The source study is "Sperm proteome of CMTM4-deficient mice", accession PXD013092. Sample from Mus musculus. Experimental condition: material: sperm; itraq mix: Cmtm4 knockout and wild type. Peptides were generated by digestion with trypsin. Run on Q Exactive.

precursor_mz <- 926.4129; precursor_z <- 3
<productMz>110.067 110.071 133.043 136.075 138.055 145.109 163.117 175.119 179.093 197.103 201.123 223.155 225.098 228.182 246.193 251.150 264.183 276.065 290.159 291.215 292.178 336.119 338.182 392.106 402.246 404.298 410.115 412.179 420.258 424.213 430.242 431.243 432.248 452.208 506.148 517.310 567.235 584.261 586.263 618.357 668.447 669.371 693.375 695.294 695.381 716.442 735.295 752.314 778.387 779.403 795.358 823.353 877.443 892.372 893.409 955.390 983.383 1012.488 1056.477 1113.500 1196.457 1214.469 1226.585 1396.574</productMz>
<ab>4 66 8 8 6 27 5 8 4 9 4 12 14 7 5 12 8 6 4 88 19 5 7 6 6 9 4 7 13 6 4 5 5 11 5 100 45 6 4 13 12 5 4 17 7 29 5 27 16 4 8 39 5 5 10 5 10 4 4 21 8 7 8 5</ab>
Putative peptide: (+144.10)-FC(+57.02)DQGAC(+57.02)SGSLSHLGYDC(+57.02)TPEK(+144.10) (0.99)
PTMs: an iTRAQ 4-plex tag on the N-terminus, carbamidomethylation on C2, carbamidomethylation on C7, carbamidomethylation on C18 and an iTRAQ 4-plex tag on K22; Elemental formula: C110[13C]6H177N31[15N]2O40S3; Theoretical neutral mass: 2776.2135 Da; Matched intensity: 80%; Bonds covered: 17 of 21; Precursor neutral mass: 2776.217 Da; Residues whose order the peaks leave open: S8-S10, L11-H13
Annotation:
y3 517.310
y1 291.215
imm. H 110.071
b3 567.235
b6 823.353
tag ion 145.109
b5 752.314
y8 1113.500
b1 292.178
b4 695.294
y5 778.387
int. SH 225.098
y2 420.258
y4 618.357
int. HL 251.150
int. HL-CO 223.155
b2 452.208
y6 893.409
b7 983.383
int. SH-CO 197.103
b10-H2O 1196.457
imm. Y 136.075
y9 1226.585
a1 264.183
imm. C(cam) 133.043
a6 795.358
int. LSH 338.182
b10 1214.469
int. C(+57.02)D 276.065
a2 424.213
y2-H2O 402.246
int. GYD 336.119
a7 955.390
b5-NH3 735.295
b12-H2O 1396.574
int. SL 201.123
y7 1056.477